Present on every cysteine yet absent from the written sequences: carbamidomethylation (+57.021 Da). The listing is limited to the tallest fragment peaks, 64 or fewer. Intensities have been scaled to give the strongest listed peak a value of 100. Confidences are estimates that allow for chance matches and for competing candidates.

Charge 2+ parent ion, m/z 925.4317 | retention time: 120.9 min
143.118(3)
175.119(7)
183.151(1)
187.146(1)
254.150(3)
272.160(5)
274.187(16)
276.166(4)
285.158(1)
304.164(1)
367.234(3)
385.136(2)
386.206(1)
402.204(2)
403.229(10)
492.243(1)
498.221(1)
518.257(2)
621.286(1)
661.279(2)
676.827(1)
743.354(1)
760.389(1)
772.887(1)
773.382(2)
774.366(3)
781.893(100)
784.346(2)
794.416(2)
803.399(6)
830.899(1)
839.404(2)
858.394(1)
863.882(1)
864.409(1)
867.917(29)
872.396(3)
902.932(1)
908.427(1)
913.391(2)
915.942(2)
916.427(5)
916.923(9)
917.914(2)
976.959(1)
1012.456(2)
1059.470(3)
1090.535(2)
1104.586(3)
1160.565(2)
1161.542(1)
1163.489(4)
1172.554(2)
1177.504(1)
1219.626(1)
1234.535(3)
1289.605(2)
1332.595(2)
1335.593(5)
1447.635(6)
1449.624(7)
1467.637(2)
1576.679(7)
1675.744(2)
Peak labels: y(1) +R at 175.119, y(2) +V at 274.187, y(3) +E at 403.229, y(4) +D at 518.257, y(6) +RE at 803.399, y(11)^2 at 676.827, y(13)^2 +PI at 781.893, y(14)^2 +D at 839.404, y(15)^2 +G at 867.917, b(4) at 385.136, b(5) +I at 498.221, b(6) +Y at 661.279, b(7) +L at 774.366, b(12) at 1332.595, b(13) +D at 1447.635, b(14) +E at 1576.679, b(15) +V at 1675.744, y(3)-17 at 386.206, y(9)-17 at 1059.470, y(10)-17 at 1172.554, y(13)-18^2 at 772.887, y(13)-17^2 at 773.382, y(14)-17^2 at 830.899, prec-18^2 at 916.427, prec-17^2 at 916.923, internal LSA-18 at 254.150, internal LSA at 272.160
Peptide: DGDPIYLSADREDEVR, confident
Formula: C77H120N22O31
Monoisotopic mass: 1848.8490 Da
Error: -0.1 ppm
Matched intensity: 75%
Bond coverage: 12 of 15
Observed mass: 1848.849 Da
Stretches of unproven order: S8-D10, R11-E12

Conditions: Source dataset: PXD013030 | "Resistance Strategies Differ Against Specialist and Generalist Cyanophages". Conditions of this sample: organism: Synechococcus; treatment: uninfected. Proteins were cut into peptides with trypsin. MS instrument: Q Exactive | fragmentation: HCD.